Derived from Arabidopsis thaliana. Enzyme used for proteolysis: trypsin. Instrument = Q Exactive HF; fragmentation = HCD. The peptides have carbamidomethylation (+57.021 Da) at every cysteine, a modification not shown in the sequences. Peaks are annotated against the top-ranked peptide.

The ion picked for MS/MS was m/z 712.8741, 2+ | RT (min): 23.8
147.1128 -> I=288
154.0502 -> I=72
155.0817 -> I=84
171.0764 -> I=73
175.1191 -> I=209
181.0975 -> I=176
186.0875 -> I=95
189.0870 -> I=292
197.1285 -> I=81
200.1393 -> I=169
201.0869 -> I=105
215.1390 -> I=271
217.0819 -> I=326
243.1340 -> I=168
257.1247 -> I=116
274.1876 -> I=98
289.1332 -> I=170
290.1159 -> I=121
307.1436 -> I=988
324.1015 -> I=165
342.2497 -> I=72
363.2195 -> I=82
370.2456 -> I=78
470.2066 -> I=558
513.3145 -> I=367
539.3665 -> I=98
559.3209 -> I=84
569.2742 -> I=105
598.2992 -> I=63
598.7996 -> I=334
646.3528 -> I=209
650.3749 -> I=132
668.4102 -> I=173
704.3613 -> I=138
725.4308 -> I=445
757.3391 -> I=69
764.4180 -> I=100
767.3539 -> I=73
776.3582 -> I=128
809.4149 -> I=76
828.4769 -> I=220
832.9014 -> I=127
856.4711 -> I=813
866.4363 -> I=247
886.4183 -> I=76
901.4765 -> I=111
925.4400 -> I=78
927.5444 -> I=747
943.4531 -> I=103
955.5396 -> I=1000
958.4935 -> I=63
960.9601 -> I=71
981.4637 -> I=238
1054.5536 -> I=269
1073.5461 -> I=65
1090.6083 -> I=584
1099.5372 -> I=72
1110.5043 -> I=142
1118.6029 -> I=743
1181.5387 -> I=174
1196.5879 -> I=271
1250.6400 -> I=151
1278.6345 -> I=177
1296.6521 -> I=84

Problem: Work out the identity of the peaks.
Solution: {"147.1128": "y1", "289.1332": "y2-H2O", "290.1159": "y2-NH3", "307.1436": "y2", "324.1015": "internal YC", "363.2195": "b7 2+", "470.2066": "y3", "539.3665": "b5", "569.2742": "y4", "668.4102": "b6", "704.3613": "prec-NH3 2+", "725.4308": "b7", "757.3391": "y6", "828.4769": "a8", "856.4711": "b8", "927.5444": "a9", "955.5396": "b9", "1090.6083": "a10", "1118.6029": "b10", "1250.6400": "a11", "1278.6345": "b11"}

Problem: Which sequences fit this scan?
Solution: RLVAVEGMVYCK
Est. probability: 99%